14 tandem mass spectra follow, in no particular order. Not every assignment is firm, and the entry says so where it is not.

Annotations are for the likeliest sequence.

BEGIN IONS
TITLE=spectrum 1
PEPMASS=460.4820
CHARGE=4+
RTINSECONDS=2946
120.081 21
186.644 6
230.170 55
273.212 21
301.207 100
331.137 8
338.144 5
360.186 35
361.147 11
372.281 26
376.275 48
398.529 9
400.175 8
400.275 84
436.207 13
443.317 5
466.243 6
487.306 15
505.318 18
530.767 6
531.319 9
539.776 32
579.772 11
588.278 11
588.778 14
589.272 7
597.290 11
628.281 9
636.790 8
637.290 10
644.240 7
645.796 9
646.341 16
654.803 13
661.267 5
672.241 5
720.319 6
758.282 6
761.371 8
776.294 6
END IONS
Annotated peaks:
m/z 376.275: y1
m/z 466.243: y6++
m/z 539.776: y7++
m/z 597.290: y8++
m/z 654.803: y9++
m/z 720.319: y10++
m/z 301.207: b1
m/z 400.275: b2
m/z 531.319: b3
m/z 646.341: b4
m/z 761.371: b5
m/z 530.767: y7-H2O++
m/z 588.778: y8-NH3++
m/z 645.796: y9-H2O++
m/z 273.212: a1
m/z 372.281: a2
m/z 120.081: Imm-F
m/z 230.170: tag ion
Candidate: (+229.16)-AVMDDFAAFVEK(+229.16) with a calcium ion in place of two protons (+37.947 Da); the site is not settled (fairly confident, 90%)
Protein: Albumin (ALB, P02768); Observed mass: 1837.899 Da

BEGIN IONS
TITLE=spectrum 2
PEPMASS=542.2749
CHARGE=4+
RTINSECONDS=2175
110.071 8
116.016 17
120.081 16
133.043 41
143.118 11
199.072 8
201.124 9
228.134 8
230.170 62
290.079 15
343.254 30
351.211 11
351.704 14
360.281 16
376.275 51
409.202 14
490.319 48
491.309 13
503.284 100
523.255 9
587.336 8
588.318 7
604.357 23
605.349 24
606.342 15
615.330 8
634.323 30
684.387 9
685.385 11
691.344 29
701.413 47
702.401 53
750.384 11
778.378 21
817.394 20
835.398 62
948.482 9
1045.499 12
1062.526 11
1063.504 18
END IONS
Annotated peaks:
m/z 376.275: y1
m/z 490.319: y2
m/z 604.357: y3
m/z 701.413: y4
m/z 351.211: y4++
m/z 343.254: b1
m/z 503.284: b2
m/z 634.323: b3
m/z 691.344: b4
m/z 778.378: b5
m/z 835.398: b6
m/z 948.482: b7
m/z 1063.504: b8
m/z 587.336: y3-NH3
m/z 684.387: y4-NH3
m/z 817.394: b6-H2O
m/z 1045.499: b8-H2O
m/z 750.384: a5
m/z 290.079: int. C(+57.02)E
m/z 133.043: Imm-C(cam)
m/z 230.170: tag ion
Candidate: (+229.16)-LC(+57.02)MGSGLN(+0.98)LC(+57.02)EPNNK(+229.16) (tentative, 60%); alternatively (+229.16)-LC(+57.02)MGSGLNLC(+57.02)EPN(+0.98)NK(+229.16) (doubtful, 25%)
Same sequence; the site is what is uncertain.
Protein: Serotransferrin (TF, P02787); Observed mass: 2165.070 Da

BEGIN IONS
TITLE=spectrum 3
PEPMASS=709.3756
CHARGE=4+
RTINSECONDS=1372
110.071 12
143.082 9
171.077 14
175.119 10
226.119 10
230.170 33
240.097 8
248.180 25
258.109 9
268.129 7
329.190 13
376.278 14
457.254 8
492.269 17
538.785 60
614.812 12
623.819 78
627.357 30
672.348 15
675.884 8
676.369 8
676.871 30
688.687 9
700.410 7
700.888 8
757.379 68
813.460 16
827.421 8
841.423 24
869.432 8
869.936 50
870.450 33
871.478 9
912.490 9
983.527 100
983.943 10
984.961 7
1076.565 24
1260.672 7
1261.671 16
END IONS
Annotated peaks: none made
Candidate: no reliable match
Observed mass: 2833.473 Da

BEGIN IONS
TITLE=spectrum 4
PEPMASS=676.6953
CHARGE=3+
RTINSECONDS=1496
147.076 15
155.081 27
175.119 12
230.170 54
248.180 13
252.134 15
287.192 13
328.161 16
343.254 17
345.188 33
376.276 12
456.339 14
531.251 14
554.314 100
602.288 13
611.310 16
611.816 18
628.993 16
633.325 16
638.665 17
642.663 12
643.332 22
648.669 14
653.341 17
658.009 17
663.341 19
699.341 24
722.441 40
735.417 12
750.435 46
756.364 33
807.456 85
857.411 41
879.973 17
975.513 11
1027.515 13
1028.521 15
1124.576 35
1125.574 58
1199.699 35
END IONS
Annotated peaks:
m/z 175.119: y1
m/z 345.188: y3
m/z 531.251: y5
m/z 602.288: y6
m/z 699.341: y7
m/z 756.364: y8
m/z 857.411: y9
m/z 1027.515: y11
m/z 1124.576: y12
m/z 611.310: y13++
m/z 287.192: b1
m/z 554.314: b4
m/z 750.435: b6
m/z 807.456: b7
m/z 328.161: y3-NH3
m/z 722.441: a6
m/z 155.081: int. GP
m/z 252.134: int. GPP
m/z 230.170: tag ion
m/z 611.816: y13++ M+1
m/z 1028.521: y11 M+1
Candidate: (+229.16)-GPP(+15.99)GPVGPPGLTGPAGEP(+15.99)GR (leaning, 70%)
Observed mass: 2027.064 Da

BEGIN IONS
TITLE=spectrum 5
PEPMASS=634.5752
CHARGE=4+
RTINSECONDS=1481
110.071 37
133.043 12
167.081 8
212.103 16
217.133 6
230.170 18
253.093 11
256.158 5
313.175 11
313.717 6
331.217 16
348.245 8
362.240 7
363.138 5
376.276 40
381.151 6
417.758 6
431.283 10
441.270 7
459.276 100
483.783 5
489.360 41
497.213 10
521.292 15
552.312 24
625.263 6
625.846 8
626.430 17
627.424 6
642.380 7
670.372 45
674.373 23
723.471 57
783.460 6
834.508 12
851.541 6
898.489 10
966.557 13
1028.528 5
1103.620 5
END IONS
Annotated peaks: none made
Candidate: none found
Observed mass: 2534.272 Da

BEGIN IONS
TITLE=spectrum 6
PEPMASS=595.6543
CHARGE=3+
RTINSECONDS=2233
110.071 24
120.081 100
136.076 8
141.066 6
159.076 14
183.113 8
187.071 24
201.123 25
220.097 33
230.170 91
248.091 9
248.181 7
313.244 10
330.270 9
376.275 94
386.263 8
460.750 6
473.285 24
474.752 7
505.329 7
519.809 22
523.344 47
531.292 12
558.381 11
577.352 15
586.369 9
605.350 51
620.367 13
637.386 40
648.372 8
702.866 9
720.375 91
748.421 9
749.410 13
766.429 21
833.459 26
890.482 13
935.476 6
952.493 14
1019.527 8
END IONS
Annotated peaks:
m/z 376.275: y1
m/z 523.344: y2
m/z 637.386: y3
m/z 766.429: y4
m/z 952.493: y6
m/z 605.350: b2
m/z 720.375: b3
m/z 833.459: b4
m/z 890.482: b5
m/z 1019.527: b6
m/z 748.421: y4-H2O
m/z 577.352: a2
m/z 159.076: int. GE-CO
m/z 187.071: int. GE
m/z 120.081: Imm-F
m/z 230.170: tag ion
Candidate: (+229.16)-FK(+100.02)DLGEENFK(+229.16) (fairly confident, 90%)
PTMs: a TMT 6/10/11-plex tag on the N-terminus, succinylation on K2 and a TMT 6/10/11-plex tag on K10; Protein: Albumin (ALB, P02768); Observed mass: 1783.941 Da

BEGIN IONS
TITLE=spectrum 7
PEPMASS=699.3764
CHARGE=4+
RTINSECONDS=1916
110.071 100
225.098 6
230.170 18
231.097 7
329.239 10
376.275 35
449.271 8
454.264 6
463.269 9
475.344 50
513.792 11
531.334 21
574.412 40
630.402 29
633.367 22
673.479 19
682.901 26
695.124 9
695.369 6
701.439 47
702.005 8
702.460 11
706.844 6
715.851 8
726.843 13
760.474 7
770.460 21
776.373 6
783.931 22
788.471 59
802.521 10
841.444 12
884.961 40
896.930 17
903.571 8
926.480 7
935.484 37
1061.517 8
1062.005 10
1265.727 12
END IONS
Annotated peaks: none made
Candidate: no peptide assigned
Observed mass: 2793.476 Da

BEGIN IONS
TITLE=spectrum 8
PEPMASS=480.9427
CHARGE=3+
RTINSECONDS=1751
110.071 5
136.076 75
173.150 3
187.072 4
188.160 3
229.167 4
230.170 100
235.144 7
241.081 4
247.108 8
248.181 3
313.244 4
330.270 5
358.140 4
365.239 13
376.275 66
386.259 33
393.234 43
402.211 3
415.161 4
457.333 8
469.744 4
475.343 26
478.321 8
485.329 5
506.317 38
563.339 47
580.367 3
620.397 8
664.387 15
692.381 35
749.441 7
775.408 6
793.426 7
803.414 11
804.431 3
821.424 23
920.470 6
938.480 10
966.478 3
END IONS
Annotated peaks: none made
Candidate: no confident match
Observed mass: 1439.806 Da

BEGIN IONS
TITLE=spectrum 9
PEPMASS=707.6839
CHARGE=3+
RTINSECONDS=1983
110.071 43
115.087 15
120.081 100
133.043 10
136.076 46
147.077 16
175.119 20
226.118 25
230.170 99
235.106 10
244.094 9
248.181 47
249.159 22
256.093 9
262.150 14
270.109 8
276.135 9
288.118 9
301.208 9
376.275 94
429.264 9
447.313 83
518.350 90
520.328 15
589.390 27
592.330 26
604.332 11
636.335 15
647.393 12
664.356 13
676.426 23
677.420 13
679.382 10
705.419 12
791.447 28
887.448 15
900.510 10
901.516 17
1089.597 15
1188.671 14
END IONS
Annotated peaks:
m/z 376.275: y1
m/z 447.313: y2
m/z 518.350: y3
m/z 589.390: y4
m/z 676.426: y5
m/z 791.447: y6
m/z 249.159: a2
m/z 244.094: int. QD
m/z 270.109: int. SEA-H2O
m/z 276.135: int. FQ
m/z 288.118: int. SEA
m/z 120.081: Imm-F
m/z 136.076: Imm-Y
m/z 230.170: tag ion
Candidate: LYGSEAFATDFQDSAAAK(+229.16) (fairly confident, 90%)
PTMs: a TMT 6/10/11-plex tag on K18; Protein: Alpha-1-antichymotrypsin (SERPINA3, P01011); Observed mass: 2120.030 Da

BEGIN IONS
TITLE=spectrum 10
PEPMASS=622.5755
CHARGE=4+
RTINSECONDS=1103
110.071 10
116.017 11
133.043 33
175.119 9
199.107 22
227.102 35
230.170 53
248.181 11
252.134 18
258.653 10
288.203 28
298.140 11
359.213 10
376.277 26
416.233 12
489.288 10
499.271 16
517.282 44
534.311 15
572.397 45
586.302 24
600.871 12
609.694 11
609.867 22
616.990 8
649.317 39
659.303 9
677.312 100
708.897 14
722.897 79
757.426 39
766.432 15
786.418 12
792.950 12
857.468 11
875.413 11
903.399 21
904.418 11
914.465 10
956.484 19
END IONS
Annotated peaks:
m/z 376.277: y1
m/z 572.397: y3
m/z 609.867: y6++
m/z 708.897: y8++
m/z 757.426: y9++
m/z 792.950: y10++
m/z 857.468: y11++
m/z 359.213: b1
m/z 416.233: b2
m/z 517.282: b3
m/z 677.312: b4
m/z 903.399: b6
m/z 499.271: b3-H2O
m/z 659.303: b4-H2O
m/z 489.288: a3
m/z 649.317: a4
m/z 875.413: a6
m/z 199.107: int. PE-CO
m/z 227.102: int. PE
m/z 252.134: int. APT(-18.01)
m/z 298.140: int. PEA
m/z 133.043: Imm-C(cam)
m/z 230.170: tag ion
Candidate: (+229.16)-EGTC(+57.02)PEAPT(-18.01)DEC(+57.02)K(+229.16)PVK(+229.16) (tentative, 45%); alternatively (+229.16)-EGTC(+57.02)PEAPTD(-18.01)EC(+57.02)K(+229.16)PVK(+229.16) (doubtful, 35%); alternatively (+229.16)-EGTC(+57.02)PEAPTDE(-18.01)C(+57.02)K(+229.16)PVK(+229.16) (doubtful, 10%)
Same sequence; the site is what is uncertain.
Protein: Serotransferrin (TF, P02787); Observed mass: 2486.273 Da

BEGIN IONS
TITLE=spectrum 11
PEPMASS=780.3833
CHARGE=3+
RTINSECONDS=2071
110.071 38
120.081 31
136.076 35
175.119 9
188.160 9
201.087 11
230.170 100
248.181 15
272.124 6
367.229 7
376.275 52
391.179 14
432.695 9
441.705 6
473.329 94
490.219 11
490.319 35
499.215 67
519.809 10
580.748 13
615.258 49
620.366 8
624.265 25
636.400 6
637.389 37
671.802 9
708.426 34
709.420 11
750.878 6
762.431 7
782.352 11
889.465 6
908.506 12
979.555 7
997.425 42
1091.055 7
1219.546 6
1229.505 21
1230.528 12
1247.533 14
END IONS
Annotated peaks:
m/z 376.275: y1
m/z 490.319: y2
m/z 637.389: y3
m/z 708.426: y4
m/z 908.506: y6
m/z 367.229: b1
m/z 391.179: b5++
m/z 441.705: b6++
m/z 997.425: b7
m/z 499.215: b7++
m/z 580.748: b8++
m/z 1247.533: b9
m/z 624.265: b9++
m/z 620.366: y3-NH3
m/z 762.431: y5-NH3
m/z 432.695: b6-H2O++
m/z 1229.505: b9-H2O
m/z 615.258: b9-H2O++
m/z 671.802: b10-H2O++
m/z 201.087: int. AE
m/z 272.124: int. AEA
m/z 110.071: Imm-H
m/z 120.081: Imm-F
m/z 136.076: Imm-Y
m/z 230.170: tag ion
Candidate: (+229.16)-HMN(-17.03)ADTDYSIAEAAFNK(+229.16) (leaning, 70%)
Observed mass: 2338.128 Da

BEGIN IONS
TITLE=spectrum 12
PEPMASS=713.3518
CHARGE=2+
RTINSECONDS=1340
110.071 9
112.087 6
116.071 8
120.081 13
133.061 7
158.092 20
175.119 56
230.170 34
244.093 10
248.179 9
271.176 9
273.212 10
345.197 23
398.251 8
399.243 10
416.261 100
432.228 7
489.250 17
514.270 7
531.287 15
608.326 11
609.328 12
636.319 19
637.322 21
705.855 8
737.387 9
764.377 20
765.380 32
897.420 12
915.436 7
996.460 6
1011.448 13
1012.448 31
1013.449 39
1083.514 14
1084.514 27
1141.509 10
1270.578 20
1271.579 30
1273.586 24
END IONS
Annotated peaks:
m/z 175.119: y1
m/z 416.261: y3
m/z 531.287: y4
m/z 345.197: b1
m/z 432.228: b2
m/z 489.250: b3
m/z 636.319: b4
m/z 764.377: b5
m/z 158.092: y1-NH3
m/z 271.176: y2-NH3
m/z 398.251: y3-H2O
m/z 608.326: a4
m/z 244.093: int. N(+0.98)Q
m/z 112.087: Imm-R-NH3
m/z 120.081: Imm-F
m/z 230.170: tag ion
Candidate: (+229.16)-DSGFQMN(+0.98)QLR (confident, 99%)
PTMs: a TMT 6/10/11-plex tag on the N-terminus and deamidation on N7; Protein: Serotransferrin (TF, P02787); Observed mass: 1424.689 Da

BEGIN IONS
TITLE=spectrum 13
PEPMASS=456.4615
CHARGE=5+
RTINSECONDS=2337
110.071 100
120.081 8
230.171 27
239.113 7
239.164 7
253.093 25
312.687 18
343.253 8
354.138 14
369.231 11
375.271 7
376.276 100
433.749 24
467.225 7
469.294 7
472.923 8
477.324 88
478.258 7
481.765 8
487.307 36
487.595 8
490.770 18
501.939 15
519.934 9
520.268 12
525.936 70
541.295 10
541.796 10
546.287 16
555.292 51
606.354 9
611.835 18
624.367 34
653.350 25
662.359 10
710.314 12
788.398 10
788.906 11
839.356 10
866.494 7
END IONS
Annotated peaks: none made
Candidate: no peptide assigned
Observed mass: 2277.271 Da

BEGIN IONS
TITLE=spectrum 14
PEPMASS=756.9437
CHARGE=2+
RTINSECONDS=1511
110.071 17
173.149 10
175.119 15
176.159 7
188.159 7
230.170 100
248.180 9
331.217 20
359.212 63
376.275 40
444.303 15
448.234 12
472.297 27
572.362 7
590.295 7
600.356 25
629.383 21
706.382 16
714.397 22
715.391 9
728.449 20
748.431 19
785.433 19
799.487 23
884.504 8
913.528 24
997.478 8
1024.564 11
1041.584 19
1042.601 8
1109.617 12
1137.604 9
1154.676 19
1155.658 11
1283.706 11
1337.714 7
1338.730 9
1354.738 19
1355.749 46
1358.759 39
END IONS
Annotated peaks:
m/z 376.275: y1
m/z 629.383: y4
m/z 728.449: y5
m/z 799.487: y6
m/z 913.528: y7
m/z 1041.584: y8
m/z 1154.676: y9
m/z 359.212: b1
m/z 472.297: b2
m/z 600.356: b3
m/z 714.397: b4
m/z 785.433: b5
m/z 884.504: b6
m/z 1137.604: b9
m/z 1024.564: y8-NH3
m/z 331.217: a1
m/z 444.303: a2
m/z 572.362: a3
m/z 1109.617: a9
m/z 748.431: precursor-NH3++
m/z 230.170: tag ion
Candidate: (+229.16)-EIQNAVN(-17.03)GVK(+229.16) (leaning, 70%)
Observed mass: 1511.873 Da

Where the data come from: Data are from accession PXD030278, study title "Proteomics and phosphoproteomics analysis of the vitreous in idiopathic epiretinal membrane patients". The sample originates from Homo sapiens. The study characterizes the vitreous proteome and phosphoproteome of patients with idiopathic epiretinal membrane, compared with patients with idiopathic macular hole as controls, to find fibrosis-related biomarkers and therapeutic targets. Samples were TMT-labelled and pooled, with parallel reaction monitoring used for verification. Sample details: material: vitreous humor. Enzymatic digestion was performed using trypsin. Instrument = Orbitrap Exploris 480; fragmentation = HCD.